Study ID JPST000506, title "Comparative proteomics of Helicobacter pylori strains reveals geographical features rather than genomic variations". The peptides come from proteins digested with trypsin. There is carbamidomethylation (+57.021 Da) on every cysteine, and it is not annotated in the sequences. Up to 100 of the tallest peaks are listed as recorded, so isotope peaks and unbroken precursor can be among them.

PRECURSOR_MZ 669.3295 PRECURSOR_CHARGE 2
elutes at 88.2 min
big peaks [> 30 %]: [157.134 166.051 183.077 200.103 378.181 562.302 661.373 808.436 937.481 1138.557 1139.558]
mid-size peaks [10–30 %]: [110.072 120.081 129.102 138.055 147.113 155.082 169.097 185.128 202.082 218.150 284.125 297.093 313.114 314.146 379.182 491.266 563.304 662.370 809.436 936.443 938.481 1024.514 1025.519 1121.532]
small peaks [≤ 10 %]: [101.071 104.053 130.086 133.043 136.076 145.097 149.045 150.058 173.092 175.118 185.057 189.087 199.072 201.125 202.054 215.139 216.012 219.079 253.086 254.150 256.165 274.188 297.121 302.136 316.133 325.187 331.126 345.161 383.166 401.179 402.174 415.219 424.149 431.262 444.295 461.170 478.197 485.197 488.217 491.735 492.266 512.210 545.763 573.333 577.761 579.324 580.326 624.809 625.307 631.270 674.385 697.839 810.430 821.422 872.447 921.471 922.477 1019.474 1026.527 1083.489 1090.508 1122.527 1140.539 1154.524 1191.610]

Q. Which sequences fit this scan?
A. AQNSEFVALCAK
Estimated confidence: secure, 99%
Not ruled out: none

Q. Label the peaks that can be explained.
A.
* 200.103 = b2
* 183.077 = b2-NH3
* 562.302 = y5
* 808.436 = y7
* 378.181 = y3
* 661.373 = y6
* 1138.557 = y10
* 157.134 = internal AL-CO
* 1139.558 = y10 isotope
* 937.481 = y8
* 1024.514 = y9
* 491.266 = y4
* 809.436 = y7 isotope
* 1025.519 = y9 isotope
* 147.113 = y1
* 218.150 = y2
* 314.146 = b3
* 662.370 = y6 isotope
* 563.304 = y5 isotope
* 202.082 = internal NS
* 120.081 = immonium F
* 185.128 = internal AL
* 313.114 = internal NSE-H2O
* 938.481 = y8 isotope
* 129.102 = y1-H2O
* 379.182 = y3 isotope
* 1121.532 = y10-NH3
* 297.121 = b3-NH3
* 1122.527 = y10-NH3 isotope
* 130.086 = y1-NH3
* 625.307 = y11-H2O²⁺ isotope
* 1026.527 = y9 2nd isotope
* 133.043 = immonium C(cam)
* 331.126 = internal NSE
* 512.210 = b5-H2O
* 624.809 = y11-H2O²⁺
* 201.125 = y2-NH3
* 478.197 = internal NSEF
* 345.161 = internal ALC
* 401.179 = b4
* 383.166 = b4-H2O
* 431.262 = internal FVAL
* 492.266 = y4 isotope
* 101.071 = immonium Q